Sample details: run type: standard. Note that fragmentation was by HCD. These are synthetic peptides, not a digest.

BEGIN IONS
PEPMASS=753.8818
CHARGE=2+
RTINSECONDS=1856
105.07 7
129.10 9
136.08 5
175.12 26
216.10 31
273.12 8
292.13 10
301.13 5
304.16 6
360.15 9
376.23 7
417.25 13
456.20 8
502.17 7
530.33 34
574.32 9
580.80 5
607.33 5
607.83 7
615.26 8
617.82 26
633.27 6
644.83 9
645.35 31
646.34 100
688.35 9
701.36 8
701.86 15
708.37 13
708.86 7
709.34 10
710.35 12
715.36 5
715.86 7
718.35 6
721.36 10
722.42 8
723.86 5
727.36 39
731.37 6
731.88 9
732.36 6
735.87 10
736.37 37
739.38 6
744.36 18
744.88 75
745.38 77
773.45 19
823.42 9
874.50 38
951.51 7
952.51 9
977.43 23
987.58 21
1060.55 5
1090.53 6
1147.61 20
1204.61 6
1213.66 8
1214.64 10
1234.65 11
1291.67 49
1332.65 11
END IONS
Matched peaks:
y11^2 646.34
parent-NH3^2 745.38
parent-H2O^2 744.88
y11 1291.67
y7 874.50
y4 530.33
y5 645.35
b2 216.10
y10^2 617.82
y1 175.12
b9 977.43
y8 987.58
y9 1147.61
y6 773.45
y12-NH3^2 701.86
y3 417.25
y12^2 710.35
b12 1332.65
y10 1234.65
b4 360.15
y9^2 574.32
b6-H2O 615.26
y12-H2O^2 701.36
b3 273.12
b5-H2O 502.17
b10 1090.53
y2 304.16
b6 633.27
Candidate: SQGSC(+57.02)LTKDILER [99%]
PTMs: carbamidomethylation on C5; Chemical formula: C61H107N19O23S; Calculated monoisotopic mass: 1505.7508 Da; Precursor error: -1.2 ppm; Share of listed intensity explained: 67%; Cleavages seen: 12 of 12; Order not shown by the fragments: none